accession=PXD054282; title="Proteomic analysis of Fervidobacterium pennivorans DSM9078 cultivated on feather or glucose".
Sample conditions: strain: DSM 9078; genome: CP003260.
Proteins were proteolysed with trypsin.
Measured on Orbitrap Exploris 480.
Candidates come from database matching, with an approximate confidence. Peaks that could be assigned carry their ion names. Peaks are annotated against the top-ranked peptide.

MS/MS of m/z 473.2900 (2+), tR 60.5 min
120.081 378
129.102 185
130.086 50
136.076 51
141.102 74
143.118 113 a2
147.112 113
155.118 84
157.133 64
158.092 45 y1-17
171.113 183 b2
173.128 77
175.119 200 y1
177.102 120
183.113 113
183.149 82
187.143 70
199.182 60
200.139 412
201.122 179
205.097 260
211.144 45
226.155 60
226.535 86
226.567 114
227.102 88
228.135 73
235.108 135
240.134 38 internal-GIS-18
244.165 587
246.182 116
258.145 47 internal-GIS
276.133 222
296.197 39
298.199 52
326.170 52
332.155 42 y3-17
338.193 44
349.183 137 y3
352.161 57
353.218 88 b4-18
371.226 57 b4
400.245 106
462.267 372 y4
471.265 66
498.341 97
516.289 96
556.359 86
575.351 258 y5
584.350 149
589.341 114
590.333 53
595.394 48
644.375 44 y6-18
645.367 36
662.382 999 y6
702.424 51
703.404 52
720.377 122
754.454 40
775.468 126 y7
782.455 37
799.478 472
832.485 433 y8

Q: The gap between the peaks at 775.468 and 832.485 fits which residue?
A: The separation is 57.017, consistent with glycine (G) at residue mass 57.021.

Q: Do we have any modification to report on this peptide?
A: No, nothing to report.

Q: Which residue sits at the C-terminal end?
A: Arginine, symbol R.

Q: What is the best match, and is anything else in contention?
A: LGISIISSR, 0.99